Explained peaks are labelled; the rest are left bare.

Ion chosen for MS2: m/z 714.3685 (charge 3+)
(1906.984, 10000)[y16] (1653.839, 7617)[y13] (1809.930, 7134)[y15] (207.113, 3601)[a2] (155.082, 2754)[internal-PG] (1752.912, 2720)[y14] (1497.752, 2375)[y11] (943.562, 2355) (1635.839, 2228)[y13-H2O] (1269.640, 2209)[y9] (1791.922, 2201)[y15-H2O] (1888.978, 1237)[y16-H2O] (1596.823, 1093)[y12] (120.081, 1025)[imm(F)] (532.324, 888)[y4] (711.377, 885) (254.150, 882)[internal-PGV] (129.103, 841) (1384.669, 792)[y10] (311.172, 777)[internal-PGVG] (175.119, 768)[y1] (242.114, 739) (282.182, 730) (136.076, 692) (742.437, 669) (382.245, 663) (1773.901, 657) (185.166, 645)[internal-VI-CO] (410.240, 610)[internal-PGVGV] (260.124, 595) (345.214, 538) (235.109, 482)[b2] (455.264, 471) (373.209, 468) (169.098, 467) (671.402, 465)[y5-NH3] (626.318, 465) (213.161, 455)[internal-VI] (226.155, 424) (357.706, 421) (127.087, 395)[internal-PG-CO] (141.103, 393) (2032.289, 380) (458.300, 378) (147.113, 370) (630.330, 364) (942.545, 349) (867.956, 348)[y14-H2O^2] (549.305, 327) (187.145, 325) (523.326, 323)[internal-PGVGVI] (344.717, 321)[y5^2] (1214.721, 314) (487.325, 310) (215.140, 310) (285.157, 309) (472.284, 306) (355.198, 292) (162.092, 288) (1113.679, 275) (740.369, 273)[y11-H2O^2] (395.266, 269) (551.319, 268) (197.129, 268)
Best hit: SFPGVGVIDFESW(+31.99)RPIFR
P(correct): 0.85
Modifications: dioxidation on W13 | Elemental formula: C101H145N25O27 | Monoisotopic mass: 2140.0742 Da | Bonds covered: 11 of 17 | Measured neutral mass: 2140.084 Da

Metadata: Sampled organism(s): Apis mellifera. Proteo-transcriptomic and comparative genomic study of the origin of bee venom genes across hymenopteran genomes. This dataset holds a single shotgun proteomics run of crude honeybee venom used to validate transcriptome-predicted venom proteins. Sample details: material: crude venom. Protein digestion was performed with trypsin. Mass spectrometer used: Q Exactive HF-X.